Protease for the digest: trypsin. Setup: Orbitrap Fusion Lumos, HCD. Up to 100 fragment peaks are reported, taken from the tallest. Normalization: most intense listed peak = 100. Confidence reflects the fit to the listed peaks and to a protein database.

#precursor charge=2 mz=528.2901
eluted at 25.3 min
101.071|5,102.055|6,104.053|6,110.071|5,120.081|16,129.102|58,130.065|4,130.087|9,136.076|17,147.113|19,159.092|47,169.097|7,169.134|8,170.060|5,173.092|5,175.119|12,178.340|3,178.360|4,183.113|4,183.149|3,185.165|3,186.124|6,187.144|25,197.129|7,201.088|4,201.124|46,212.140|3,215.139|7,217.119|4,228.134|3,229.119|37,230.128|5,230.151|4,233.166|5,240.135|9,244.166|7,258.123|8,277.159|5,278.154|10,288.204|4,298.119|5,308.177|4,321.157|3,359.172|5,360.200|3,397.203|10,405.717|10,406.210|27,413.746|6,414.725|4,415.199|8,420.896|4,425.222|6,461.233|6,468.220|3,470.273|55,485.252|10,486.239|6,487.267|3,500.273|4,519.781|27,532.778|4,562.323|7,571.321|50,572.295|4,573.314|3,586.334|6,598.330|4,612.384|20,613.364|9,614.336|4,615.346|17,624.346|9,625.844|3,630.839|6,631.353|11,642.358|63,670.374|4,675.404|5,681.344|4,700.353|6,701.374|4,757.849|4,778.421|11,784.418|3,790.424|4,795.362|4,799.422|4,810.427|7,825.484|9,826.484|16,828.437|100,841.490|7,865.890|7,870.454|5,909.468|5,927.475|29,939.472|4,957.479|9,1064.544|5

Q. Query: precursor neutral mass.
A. (m/z − 1.00728) × 2 = 1054.566 Da.

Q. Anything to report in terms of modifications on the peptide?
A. No, none.

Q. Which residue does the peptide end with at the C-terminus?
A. Lysine, i.e. K.

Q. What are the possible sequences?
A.
1. KGAVQFFMK: confident

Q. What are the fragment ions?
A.
101.071,imm(Q)
104.053,imm(M)
120.081,imm(F)
129.102,y1-H2O
130.087,y1-NH3
147.113,y1
169.097,b2-NH3
186.124,b2
240.135,b3-NH3
278.154,y2
425.222,y3
519.781,precursor-NH3++
572.295,y4
614.336,b6-NH3
631.353,b6
700.353,y5
778.421,b7
799.422,y6
870.454,y7
909.468,b8
927.475,y8
Probable co-eluting peptide: VEWATPRPT, 2+, precursor 528.78. Ions: y2 217.119, b2 229.119, b3 415.199, y4 470.273, b4 486.239, y5 571.321, y6 642.358, y7 828.437, y8 957.479